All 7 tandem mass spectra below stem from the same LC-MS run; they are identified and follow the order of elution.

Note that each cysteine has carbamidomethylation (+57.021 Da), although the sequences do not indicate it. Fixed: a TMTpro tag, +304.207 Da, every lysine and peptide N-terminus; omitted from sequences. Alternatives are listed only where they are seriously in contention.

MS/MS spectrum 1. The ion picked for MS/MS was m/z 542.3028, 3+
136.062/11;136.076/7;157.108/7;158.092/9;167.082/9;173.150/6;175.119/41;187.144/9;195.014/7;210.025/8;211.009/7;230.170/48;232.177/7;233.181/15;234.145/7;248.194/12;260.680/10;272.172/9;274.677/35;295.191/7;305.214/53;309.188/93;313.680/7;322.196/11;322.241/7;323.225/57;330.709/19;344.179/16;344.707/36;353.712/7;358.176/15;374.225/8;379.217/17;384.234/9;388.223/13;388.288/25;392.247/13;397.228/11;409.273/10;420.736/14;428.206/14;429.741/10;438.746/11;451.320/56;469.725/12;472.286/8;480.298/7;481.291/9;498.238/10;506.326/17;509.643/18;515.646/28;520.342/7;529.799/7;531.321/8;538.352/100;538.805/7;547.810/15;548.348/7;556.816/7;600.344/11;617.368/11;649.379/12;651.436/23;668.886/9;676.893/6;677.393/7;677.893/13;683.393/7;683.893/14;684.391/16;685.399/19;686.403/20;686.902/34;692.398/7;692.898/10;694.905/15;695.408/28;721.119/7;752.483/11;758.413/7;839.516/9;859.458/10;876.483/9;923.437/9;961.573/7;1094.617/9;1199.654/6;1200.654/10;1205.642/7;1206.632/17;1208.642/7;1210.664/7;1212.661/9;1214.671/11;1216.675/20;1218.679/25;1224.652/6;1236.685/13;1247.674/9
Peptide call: SRS(ph)ASTISK
Confidence: 99%
Calculated monoisotopic mass: 1623.8842 Da; Error: +1.4 ppm; Bonds covered: 8 of 8; From protein: Potassium voltage-gated channel subfamily A member 2 (Kcna2, P63141); Precursor neutral mass: 1623.887 Da; Residues the ladder does not order: none
Peak labels: y2 at 538.352, b3-H3PO4++ at 309.188, y1 at 451.320, tag ion at 305.214, b4-H3PO4++ at 344.707, b2++ at 274.677, y3 at 651.436, precursor-H3PO4+++ at 509.643, b3++ at 358.176, b5-H2O++ at 428.206, b1 at 392.247, b5-H3PO4++ at 388.223, b6-H3PO4++ at 438.746, b3-H3PO4 at 617.368, y4 at 752.483, b6-H3PO4 at 876.483, y5 at 839.516, b2-NH3 at 531.321, y2-H2O at 520.342, b8-H3PO4++ at 538.805, b2 at 548.348

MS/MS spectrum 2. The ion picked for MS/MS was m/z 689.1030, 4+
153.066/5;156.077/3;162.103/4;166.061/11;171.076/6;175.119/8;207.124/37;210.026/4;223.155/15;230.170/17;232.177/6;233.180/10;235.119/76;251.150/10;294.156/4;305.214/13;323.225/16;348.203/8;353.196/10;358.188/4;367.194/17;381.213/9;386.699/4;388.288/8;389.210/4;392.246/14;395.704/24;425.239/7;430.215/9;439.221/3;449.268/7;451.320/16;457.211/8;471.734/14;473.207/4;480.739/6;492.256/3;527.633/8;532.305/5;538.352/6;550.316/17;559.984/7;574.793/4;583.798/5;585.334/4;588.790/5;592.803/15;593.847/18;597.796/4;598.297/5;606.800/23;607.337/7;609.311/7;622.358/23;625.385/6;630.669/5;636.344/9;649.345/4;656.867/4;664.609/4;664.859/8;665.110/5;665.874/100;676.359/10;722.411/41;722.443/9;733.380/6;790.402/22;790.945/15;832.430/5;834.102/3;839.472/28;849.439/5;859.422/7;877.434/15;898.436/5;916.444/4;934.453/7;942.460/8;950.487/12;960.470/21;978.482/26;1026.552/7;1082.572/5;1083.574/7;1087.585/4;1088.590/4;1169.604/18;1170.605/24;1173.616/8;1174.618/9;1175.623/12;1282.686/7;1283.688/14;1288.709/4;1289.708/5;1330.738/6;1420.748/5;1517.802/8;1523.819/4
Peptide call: SGTGS(ph)GGSTPHISGPGPGRPSSK
Confidence: 98%
Calculated monoisotopic mass: 2752.3791 Da; Error: +1.4 ppm; Bonds covered: 14 of 22; From protein: BCL11 transcription factor A (Bcl11a, Q9QYE3); Precursor neutral mass: 2752.383 Da; Residues the ladder does not order: S5-T9, P15-R19
Peak labels: y11++ at 665.874, y12++ at 722.411, y14++ at 839.472, b9-H3PO4 at 978.482, y10++ at 622.358, b11-H3PO4++ at 606.800, b7-H3PO4 at 790.402, y9++ at 593.847, b3 at 550.316, y1 at 451.320, b8-H3PO4 at 877.434, y13++ at 790.945, b1 at 392.246, tag ion at 305.214, b5-H3PO4 at 676.359, y4 at 722.443, precursor-H3PO4++++ M+1 at 664.859, int PHI at 348.203, y13+++ at 527.633, b2 at 449.268, b4 at 607.337, y14+++ at 559.984, y11 at 1330.738, y3 at 625.385, b6-H3PO4 at 733.380, y2 at 538.352, precursor-H3PO4++++ M+2 at 665.110, b3-H2O at 532.305, y11-H2O++ at 656.867, precursor-H3PO4++++ at 664.609, y9-NH3++ at 585.334, int PHISG at 492.256

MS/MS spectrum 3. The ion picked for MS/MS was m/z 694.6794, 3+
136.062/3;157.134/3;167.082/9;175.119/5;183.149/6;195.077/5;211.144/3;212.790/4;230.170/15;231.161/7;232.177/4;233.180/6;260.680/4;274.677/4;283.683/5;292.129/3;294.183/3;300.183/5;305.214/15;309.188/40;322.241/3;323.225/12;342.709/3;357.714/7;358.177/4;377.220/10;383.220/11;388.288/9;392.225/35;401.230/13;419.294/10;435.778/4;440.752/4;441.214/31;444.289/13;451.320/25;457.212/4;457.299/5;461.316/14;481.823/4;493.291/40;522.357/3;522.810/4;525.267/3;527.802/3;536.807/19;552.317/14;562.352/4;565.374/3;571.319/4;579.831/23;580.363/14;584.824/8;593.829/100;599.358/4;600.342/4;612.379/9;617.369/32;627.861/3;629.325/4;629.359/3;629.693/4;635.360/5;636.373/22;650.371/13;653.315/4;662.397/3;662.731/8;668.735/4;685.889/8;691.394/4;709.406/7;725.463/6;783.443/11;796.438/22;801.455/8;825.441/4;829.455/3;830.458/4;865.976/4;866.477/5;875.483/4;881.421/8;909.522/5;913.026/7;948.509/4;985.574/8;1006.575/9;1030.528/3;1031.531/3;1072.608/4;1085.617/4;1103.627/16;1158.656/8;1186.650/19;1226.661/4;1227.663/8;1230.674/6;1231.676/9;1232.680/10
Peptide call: RSS(ph)PS(ph)PPLSEEK
Confidence: 95%
Calculated monoisotopic mass: 2081.0092 Da; Error: +3.4 ppm; Bonds covered: 10 of 11; From protein: Sorting nexin-11 (Snx11, Q91WL6); Precursor neutral mass: 2081.016 Da; Residues the ladder does not order: P4-S5
Peak labels: b3-H3PO4++ at 309.188, b3-H3PO4 at 617.369, b5-H3PO4++ at 441.214, y1 at 451.320, y4 at 796.438, y7 at 1103.627, tag ion at 305.214, y7++ at 552.317, b1 at 461.316, y2 at 580.363, y6 at 1006.575, b5-H3PO4 at 881.421, b1++ at 231.161, y3 at 709.406, b4-H3PO4++ at 357.714, y5 at 909.522, y9-H3PO4++ at 635.360, b3++ at 358.177, y7-H2O at 1085.617, y2-H2O at 562.352, b2++ at 274.677, int PPLSEE at 653.315, y3-H2O at 691.394

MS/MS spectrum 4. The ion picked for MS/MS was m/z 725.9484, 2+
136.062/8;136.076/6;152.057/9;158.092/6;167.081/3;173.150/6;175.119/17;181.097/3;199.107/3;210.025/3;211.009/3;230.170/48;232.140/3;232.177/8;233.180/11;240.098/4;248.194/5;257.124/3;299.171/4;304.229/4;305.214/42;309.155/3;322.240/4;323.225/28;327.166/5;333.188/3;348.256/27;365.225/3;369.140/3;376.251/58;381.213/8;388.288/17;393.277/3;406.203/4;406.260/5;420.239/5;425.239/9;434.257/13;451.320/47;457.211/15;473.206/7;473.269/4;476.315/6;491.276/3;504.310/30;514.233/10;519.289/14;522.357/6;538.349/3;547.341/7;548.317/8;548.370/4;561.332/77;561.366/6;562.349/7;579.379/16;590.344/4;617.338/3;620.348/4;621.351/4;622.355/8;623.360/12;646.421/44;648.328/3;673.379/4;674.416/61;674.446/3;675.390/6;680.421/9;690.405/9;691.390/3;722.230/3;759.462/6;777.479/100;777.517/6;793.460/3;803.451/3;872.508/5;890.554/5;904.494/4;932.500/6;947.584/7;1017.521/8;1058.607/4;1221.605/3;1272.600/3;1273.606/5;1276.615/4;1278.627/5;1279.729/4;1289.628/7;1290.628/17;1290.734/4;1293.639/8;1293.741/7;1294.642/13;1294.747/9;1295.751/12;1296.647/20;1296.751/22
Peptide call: AQGLPTQK
Confidence: 99%
Calculated monoisotopic mass: 1449.8801 Da; Error: +1.5 ppm; Bonds covered: 7 of 7; From protein: Nucleolar and coiled-body phosphoprotein 1 (Nolc1, E9Q5C9); Precursor neutral mass: 1449.882 Da; Residues the ladder does not order: none
Peak labels: y4 at 777.479, b3 at 561.332, b4 at 674.416, b1 at 376.251, y1 at 451.320, a4 at 646.421, tag ion at 305.214, b2 at 504.310, a1 at 348.256, y2 at 579.379, y3 at 680.421, y6 at 947.584, y2-NH3 at 562.349, y2-H2O at 561.366, a2 at 476.315, y4-H2O at 759.462, int PTQ at 327.166, b6 at 872.508, y7-NH3 at 1058.607, int QGL at 299.171, int PT at 199.107, int PTQ-H2O at 309.155, int PT-H2O at 181.097
Likely co-fragmented peptide: EIQQELSSGR, 2+, precursor 725.90. Ions: y1 at 175.119, y2 at 232.140, y4 at 406.203, y5 at 519.289, b2 at 547.341, y6 at 648.328, b5 at 932.500

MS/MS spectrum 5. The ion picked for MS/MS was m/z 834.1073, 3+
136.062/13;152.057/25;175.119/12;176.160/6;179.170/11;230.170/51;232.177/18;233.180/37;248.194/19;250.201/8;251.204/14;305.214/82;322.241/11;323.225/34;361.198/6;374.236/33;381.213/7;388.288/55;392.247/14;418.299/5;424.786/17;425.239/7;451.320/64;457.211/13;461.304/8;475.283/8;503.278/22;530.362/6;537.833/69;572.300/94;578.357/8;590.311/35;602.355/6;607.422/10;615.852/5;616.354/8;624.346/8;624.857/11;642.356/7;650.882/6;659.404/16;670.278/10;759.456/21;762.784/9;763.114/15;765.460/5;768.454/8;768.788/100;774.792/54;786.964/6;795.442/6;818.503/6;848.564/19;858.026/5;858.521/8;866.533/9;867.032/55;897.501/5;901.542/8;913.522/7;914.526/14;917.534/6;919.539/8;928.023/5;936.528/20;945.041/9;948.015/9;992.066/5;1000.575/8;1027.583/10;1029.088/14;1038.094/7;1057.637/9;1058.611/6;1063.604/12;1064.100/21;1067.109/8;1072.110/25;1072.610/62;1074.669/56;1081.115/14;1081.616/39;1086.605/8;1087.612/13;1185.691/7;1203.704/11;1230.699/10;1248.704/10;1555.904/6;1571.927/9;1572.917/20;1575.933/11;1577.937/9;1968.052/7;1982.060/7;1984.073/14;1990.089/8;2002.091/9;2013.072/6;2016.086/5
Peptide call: S(ph)ES(ph)PKEPEQLRK
Confidence: 99%
Calculated monoisotopic mass: 2499.2957 Da; Error: +1.7 ppm; Bonds covered: 7 of 11; From protein: Heterogeneous nuclear ribonucleoprotein A1 (Hnrnpa1, P49312); Precursor neutral mass: 2499.300 Da; Residues the ladder does not order: S1-S3, P7-E8, Q9-L10
Peak labels: tag ion at 305.214, y6++ at 537.833, y1 at 451.320, y6 at 1074.669, y9++ at 867.032, b2-H3PO4 at 503.278, y4 at 848.564, y4++ at 424.786, int PKE at 659.404, y7 at 1203.704, y2 at 607.422, b3-H3PO4 at 670.278, y6-NH3 at 1057.637, int PEQLR at 624.346, y9-NH3++ at 858.521, y9+++ at 578.357, y10-H3PO4++ at 901.542, y7-H2O at 1185.691, y7++ at 602.355, y8++ at 818.503, y9-H2O++ at 858.026

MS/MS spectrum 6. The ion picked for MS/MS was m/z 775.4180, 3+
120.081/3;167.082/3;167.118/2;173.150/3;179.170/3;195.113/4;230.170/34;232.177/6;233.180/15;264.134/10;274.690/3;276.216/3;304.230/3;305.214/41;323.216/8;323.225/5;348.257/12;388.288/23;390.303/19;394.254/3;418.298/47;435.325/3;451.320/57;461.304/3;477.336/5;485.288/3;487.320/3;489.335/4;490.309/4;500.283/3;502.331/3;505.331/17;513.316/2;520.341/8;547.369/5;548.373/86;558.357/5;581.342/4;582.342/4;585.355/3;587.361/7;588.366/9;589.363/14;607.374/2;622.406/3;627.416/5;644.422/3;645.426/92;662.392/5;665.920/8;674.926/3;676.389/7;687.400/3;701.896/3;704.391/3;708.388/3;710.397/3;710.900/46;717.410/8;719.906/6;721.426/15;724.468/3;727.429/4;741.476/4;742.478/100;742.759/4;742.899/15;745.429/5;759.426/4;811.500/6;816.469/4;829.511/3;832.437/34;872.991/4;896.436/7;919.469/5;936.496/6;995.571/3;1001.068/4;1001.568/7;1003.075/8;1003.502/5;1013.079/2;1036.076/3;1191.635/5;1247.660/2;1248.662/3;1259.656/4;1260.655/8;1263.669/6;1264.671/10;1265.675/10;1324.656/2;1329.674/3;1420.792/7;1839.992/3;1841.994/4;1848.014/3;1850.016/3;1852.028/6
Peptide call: LSM(ox)EDSKS(ph)PPPK
Confidence: 98%
Calculated monoisotopic mass: 2323.2316 Da; Error: +0.2 ppm; Bonds covered: 8 of 11; From protein: Regulation of nuclear pre-mRNA domain-containing protein 1B (Rprd1b, Q9CSU0); Precursor neutral mass: 2323.232 Da; Residues the ladder does not order: M3-D5, S6-K7
Peak labels: y4 at 742.478, y3 at 645.426, y2 at 548.373, y1 at 451.320, b1 at 418.298, tag ion at 305.214, b5-CH4SO at 832.437, a1 at 390.303, b2 at 505.331, b8-H3PO4++ at 742.899, b3-CH4SO at 588.366, int SK at 520.341, y3++ at 323.216, y7-H3PO4++ at 665.920, b4-CH4SO at 717.410, b5 at 896.436, y5-H3PO4 at 811.500, y6-H2O++ at 662.392, b6-CH4SO at 919.469, y3-H2O at 627.416, a2 at 477.336, precursor-H3PO4+++ at 742.759, int PP at 195.113, b2-H2O at 487.320, y6-H3PO4++ at 622.406, int SK-H2O at 502.331, y2++ at 274.690, y4-H2O at 724.468, b7++ at 708.388, int PP-CO at 167.118

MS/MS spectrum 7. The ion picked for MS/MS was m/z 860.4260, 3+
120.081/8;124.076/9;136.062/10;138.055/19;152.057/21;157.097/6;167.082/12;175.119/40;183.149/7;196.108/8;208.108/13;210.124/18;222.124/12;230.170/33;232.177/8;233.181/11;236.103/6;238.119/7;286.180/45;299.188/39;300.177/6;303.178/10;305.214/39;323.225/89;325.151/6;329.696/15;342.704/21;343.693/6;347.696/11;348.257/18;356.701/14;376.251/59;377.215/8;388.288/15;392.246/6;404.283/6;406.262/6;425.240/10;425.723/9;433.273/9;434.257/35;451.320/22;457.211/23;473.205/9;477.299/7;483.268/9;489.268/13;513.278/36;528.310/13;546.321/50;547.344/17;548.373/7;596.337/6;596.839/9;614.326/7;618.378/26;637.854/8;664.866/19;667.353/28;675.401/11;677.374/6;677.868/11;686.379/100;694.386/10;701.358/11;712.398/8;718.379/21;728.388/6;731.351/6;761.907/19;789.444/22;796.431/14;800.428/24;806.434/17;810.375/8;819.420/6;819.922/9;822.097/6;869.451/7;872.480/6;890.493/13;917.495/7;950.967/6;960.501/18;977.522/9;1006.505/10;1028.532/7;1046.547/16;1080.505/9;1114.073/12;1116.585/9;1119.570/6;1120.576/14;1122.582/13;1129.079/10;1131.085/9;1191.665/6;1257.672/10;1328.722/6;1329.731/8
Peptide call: ELAGNTSS(ph)PPLSPGRPSPM(ox)QR
Confidence: 90%
Calculated monoisotopic mass: 2578.2535 Da; Error: +1.0 ppm; Bonds covered: 11 of 20; From protein: BCL11 transcription factor A (Bcl11a, Q9QYE3); Precursor neutral mass: 2578.256 Da; Residues the ladder does not order: P9-R15, P16-M19
Peak labels: y13-CH4SO++ at 686.379, y1 at 175.119, tag ion at 305.214, b1 at 434.257, y6-CH4SO at 667.353, b3 at 618.378, b5 at 789.444, y13++ at 718.379, b7-NH3 at 960.501, b2 at 547.344, b8-H3PO4 at 1046.547, b6 at 890.493, b4 at 675.401, y2 at 303.178, y4-CH4SO at 483.268, b7 at 977.522, a1 at 406.262, b6-H2O at 872.480, y6 at 731.351

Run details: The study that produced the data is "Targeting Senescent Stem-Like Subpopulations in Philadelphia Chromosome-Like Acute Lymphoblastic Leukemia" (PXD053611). The sample was obtained from Mus musculus. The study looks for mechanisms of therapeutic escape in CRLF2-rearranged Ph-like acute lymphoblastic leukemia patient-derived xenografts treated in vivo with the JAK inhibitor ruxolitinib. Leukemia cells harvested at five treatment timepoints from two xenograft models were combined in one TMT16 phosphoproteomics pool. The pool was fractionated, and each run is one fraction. Conditions of this sample: run type: fraction series; material: leukemia cells from xenograft; health: CRLF2-rearranged Ph-like B-cell acute lymphoblastic leukemia; treatment: ruxolitinib in vivo; extract: TiO2 phosphopeptide enrichment; mixed channels: ruxolitinib 0, 3, 7, 28, 56 days in two xenograft models; fraction: 19. The protease used was trypsin. The peptide ions were fragmented by HCD; the mass spectrometer was Q Exactive HF.